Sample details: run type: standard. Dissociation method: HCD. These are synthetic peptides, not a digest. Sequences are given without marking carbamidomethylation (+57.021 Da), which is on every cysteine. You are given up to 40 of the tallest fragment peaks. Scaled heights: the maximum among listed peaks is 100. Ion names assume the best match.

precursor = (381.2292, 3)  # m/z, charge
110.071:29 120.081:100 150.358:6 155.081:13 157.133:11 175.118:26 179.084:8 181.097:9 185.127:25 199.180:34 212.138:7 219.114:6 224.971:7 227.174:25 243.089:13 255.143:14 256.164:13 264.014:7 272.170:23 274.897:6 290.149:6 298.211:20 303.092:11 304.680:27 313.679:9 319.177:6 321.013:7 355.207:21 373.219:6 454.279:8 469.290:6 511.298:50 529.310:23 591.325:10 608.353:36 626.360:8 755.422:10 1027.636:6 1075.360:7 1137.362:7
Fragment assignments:
Imm-F	120.081
int. PG	155.081
int. LA-CO	157.133
y1	175.118
int. LA	185.127
a2	199.180
int. AF	219.114
b2	227.174
y2-NH3	255.143
int. LAA	256.164
y2	272.170
int. AAF	290.149
b3	298.211
y6-H2O²⁺	304.680
y6²⁺	313.679
y3-H2O	355.207
y3	373.219
y4-H2O	454.279
y5-H2O	511.298
y5	529.310
y6-H2O	608.353
y6	626.360
y7-H2O	755.422
First choice: LLAAFPGVTPR 0.99
Intensity explained: 77%; Cleavages seen: 7 of 10; Precursor neutral mass: 1140.666 Da